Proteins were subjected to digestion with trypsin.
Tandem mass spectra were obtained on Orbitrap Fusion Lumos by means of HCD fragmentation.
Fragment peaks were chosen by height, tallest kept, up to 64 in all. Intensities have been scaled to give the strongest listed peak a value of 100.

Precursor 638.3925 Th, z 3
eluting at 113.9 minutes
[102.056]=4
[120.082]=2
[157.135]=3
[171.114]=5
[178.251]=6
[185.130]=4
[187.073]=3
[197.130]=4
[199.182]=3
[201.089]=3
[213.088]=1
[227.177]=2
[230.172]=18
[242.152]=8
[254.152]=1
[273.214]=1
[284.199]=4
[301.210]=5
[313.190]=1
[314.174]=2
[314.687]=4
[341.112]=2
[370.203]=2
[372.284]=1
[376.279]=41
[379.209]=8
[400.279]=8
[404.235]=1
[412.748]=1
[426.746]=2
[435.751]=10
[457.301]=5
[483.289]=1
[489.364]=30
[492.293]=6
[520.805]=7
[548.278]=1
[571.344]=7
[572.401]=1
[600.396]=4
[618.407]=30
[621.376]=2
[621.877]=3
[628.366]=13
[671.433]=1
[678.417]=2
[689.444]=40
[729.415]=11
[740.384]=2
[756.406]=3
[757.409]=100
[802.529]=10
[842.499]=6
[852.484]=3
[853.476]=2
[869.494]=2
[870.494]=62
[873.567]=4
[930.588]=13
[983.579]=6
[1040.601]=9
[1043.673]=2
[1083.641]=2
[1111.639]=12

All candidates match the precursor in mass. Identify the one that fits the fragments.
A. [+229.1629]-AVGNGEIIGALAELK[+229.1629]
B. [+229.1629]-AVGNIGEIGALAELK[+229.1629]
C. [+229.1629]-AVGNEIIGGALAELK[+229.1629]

A, namely [+229.1629]-AVGNGEIIGALAELK[+229.1629].

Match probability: 99%
Fragment matches:
E immonium 102.06
internal AL-CO 157.14
internal IG 171.11
internal AL 185.13
internal GE 187.07
internal II-CO 199.18
internal AE 201.09
internal II 227.18
intact tag 230.17
internal IGA 242.15
a1+ 273.21
internal IIG 284.20
b1+ 301.21
internal GALA 313.19
internal LAE 314.17
a2+ 372.28
y1+ 376.28
b2+ 400.28
b3+ 457.30
y2+ 489.36
b4+ 571.34
y3-H2O+ 600.40
y3+ 618.41
b5+ 628.37
y4-H2O+ 671.43
y4+ 689.44
a6+ 729.42
b6-NH3+ 740.38
b6+ 757.41
y5+ 802.53
a7+ 842.50
b7-H2O+ 852.48
b7+ 870.49
y6+ 873.57
y7+ 930.59
b8+ 983.58
b9+ 1040.60
y8+ 1043.67
a10+ 1083.64
b10+ 1111.64